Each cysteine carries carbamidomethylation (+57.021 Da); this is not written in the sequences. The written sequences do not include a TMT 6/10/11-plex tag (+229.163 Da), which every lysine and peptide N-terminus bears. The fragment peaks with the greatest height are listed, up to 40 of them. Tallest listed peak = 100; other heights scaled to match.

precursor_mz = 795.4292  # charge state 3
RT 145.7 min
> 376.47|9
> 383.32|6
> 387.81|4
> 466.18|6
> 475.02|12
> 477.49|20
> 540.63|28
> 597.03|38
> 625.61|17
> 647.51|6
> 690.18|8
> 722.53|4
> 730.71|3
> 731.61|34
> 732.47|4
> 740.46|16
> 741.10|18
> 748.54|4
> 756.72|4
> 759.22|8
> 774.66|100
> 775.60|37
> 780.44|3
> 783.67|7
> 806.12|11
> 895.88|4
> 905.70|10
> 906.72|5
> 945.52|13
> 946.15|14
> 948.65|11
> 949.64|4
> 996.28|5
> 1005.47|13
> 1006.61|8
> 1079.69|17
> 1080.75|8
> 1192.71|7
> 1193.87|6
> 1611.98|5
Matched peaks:
- y1, 376.47
- y5^2, 387.81
- b7^2, 475.02
- y2, 477.49
- b8^2, 540.63
- y9^2 or b9^2, 597.03
- b10^2, 625.61
- b4, 647.51
- b11^2, 690.18
- b12-18^2, 731.61
- b12^2, 740.46
- b5, 748.54
- y5-18, 756.72
- y5, 774.66
- b13^2, 806.12
- y6, 905.70
- y6 isotope, 906.72
- b16-18^2, 945.52
- b7, 948.65
- b7 isotope, 949.64
- b17-18^2, 996.28
- b17^2, 1005.47
- b8, 1079.69
- b8 isotope, 1080.75
Leading candidate: ACSVTSLMLGETMPSITK
Conf.: high, 99%
Modified residues: only the fixed ones; Calculated mass: 2383.2567 Da; Mass error: +3.8 ppm; Matched intensity: 74%; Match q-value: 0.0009; Taxon: Mus musculus; Observed mass: 2383.266 Da; Residues the ladder does not order: A1-V4, S6-L7, L9-G10, P14-I16

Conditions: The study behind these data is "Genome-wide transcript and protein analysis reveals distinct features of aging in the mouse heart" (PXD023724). Origin (species): Mus musculus. Cross-sectional aging study of hearts from genetically diverse Diversity Outbred mice at 6, 12 and 18 months of age, combining transcriptome and TMT proteome data to find age-related changes and genetic loci modulating them. Ten mice of mixed age and sex were labelled per TMT 10-plex batch, and each batch was fractionated. Conditions of this sample: strain: Diversity Outbred; material: heart; mixed in run: 10 mice of ages 6, 12 and 18 months, both sexes. The digestion used trypsin. Precursors were fragmented using CID; instrument: Orbitrap Fusion. Expect fragment mass errors of up to 0.5 m/z.